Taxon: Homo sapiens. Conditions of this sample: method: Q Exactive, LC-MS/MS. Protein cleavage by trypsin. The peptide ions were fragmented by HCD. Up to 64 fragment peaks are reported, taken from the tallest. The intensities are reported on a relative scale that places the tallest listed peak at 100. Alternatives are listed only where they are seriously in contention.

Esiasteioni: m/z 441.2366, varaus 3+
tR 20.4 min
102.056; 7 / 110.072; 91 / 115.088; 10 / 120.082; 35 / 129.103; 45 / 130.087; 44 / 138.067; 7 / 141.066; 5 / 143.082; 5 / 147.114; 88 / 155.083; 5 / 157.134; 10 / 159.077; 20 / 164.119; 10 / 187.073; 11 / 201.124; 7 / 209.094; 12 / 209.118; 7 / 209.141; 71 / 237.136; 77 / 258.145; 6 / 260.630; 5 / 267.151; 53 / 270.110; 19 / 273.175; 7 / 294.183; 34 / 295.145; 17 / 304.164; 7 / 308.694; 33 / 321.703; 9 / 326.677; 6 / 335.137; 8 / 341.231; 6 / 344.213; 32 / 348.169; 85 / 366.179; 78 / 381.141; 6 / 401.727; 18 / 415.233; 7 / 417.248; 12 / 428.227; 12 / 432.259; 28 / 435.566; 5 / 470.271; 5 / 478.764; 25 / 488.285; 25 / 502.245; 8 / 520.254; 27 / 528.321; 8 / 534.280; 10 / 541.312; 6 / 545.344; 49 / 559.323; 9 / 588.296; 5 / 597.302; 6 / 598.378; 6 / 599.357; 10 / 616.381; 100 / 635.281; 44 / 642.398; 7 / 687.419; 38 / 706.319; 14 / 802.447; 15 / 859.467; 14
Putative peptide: HVEPGN(+0.98)AAIREK
Estimated probability: 99%
PTMs: deamidation on N6
Error: +7.1 ppm
Matched intensity: 78%
Source protein: Hydroxyacylglutathione hydrolase, mitochondrial (HAGH, Q16775)
Location: 233-244
Protein's organism: Homo sapiens
Neutral mass: 1320.688 Da
Order not shown by the fragments: H1-V2, R10-E11
Interpreted peaks: 102.056 (imm E); 110.072 (imm H); 115.088 (int(AA-CO)); 129.103 (y1-H2O); 130.087 (y1-NH3); 143.082 (int(AA)); 147.114 (y1); 155.083 (int(PG)); 159.077 (int(N(+0.98)A-CO)); 187.073 (int(N(+0.98)A)); 209.141 (a2); 237.136 (b2); 258.145 (y2-H2O); 260.630 (b5 2+); 270.110 (int(PGN(+0.98))); 273.175 (y4 2+); 308.694 (y5 2+); 341.231 (int(AIR)); 344.213 (y6 2+); 348.169 (b3-H2O); 366.179 (b3); 401.727 (y7 2+); 415.233 (y3-NH3); 432.259 (y3); 478.764 (y9 2+); 502.245 (b5-H2O); 520.254 (b5); 528.321 (y4-NH3); 534.280 (y10-H2O 2+); 545.344 (y4); 588.296 (b11 2+); 599.357 (y5-NH3); 616.381 (y5); 635.281 (b6); 687.419 (y6); 706.319 (b7); 802.447 (y7); 859.467 (y8)